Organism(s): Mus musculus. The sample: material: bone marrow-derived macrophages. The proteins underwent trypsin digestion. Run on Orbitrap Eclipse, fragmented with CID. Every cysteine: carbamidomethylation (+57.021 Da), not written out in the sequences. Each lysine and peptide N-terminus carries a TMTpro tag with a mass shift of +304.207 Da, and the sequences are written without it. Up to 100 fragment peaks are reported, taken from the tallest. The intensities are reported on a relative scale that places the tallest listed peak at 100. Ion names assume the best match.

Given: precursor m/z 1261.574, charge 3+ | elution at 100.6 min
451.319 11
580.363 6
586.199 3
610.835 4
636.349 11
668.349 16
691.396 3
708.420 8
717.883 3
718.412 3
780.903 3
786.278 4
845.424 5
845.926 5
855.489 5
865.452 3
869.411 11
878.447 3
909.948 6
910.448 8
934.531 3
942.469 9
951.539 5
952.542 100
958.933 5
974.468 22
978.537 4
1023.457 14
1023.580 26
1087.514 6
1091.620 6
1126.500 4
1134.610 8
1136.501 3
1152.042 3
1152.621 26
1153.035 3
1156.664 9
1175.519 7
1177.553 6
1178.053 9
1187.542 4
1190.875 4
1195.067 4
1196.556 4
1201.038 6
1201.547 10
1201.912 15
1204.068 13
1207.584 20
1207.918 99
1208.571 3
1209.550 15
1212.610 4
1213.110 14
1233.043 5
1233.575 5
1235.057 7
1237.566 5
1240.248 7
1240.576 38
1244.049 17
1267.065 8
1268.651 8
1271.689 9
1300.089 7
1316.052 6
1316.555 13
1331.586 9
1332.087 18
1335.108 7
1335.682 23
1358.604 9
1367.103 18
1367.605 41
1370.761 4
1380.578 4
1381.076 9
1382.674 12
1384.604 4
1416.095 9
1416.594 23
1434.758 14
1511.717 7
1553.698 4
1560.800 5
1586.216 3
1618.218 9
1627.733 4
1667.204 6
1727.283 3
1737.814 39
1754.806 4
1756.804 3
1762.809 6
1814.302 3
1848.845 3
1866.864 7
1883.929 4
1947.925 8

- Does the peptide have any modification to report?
  Yes, the peptide carries oxidation on M4 and phosphorylation on S11.

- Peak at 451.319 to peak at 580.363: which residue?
  Gap of 129.044 observed, consistent with residue mass 129.043 for glutamate (E).

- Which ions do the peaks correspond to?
  451.319 (y1 +K) | 580.363 (y2 +E) | 708.420 (y3 +Q) | 855.489 (y4 +F) | 952.542 (y5 +P) | 1023.580 (y6 +A) | 1152.621 (y7 +E) | 1382.674 (y9 +DD) | 1511.717 (y10 +E) | 1737.814 (y12 +PE) | 869.411 (y12++) | 1866.864 (y13 +E) | 718.412 (b3 +QRE) | 865.452 (b4 +M(ox)) | 978.537 (b5 +L) | 1091.620 (b6 +L) | 610.835 (b7++ +E) | 1335.682 (b8 +D) | 668.349 (b8++) | 1434.758 (b9 +V) | 717.883 (b9++) | 958.933 (b13++) | 1023.457 (b14++ +E) | 1136.501 (b16++ +PE) | 1316.052 (b19++ +EDD) | 1380.578 (b20++ +E) | 1416.095 (b21++ +A) | 691.396 (y3-NH3) | 934.531 (y5-H2O) | 1134.610 (y7-H2O) | 1848.845 (y13-H2O) | 1233.043 (y19-H3PO4++) | 1667.204 (y25-NH3++) | 1156.664 (b7-CH4SO) | 1271.689 (b8-CH4SO) | 1370.761 (b9-CH4SO) | 1560.800 (b11-H3PO4) | 780.903 (b11-H3PO4++) | 845.424 (b12-H3PO4++) | 909.948 (b13-H3PO4++) | 1947.925 (b14-H3PO4) | 974.468 (b14-H3PO4++) | 1087.514 (b16-H3PO4++) | 1152.042 (b17-H3PO4++) | 1209.550 (b18-H3PO4++) | 1267.065 (b19-H3PO4++) | 1331.586 (b20-H3PO4++) | 1367.103 (b21-H3PO4++) | 1240.248 (parent-CH4SO+++) | 586.199 (PEEDD internal) | 845.926 (b12-H3PO4++ isotope) | 910.448 (b13-H3PO4++ isotope) | 1316.555 (b19++ isotope) | 1332.087 (b20-H3PO4++ isotope) | 1367.605 (b21-H3PO4++ isotope) | 1381.076 (b20++ isotope) | 1416.594 (b21++ isotope)

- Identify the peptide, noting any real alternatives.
  #1 QREM(ox)LLEDVGS(ph)EEEPEEDDEAPFQEK (98%)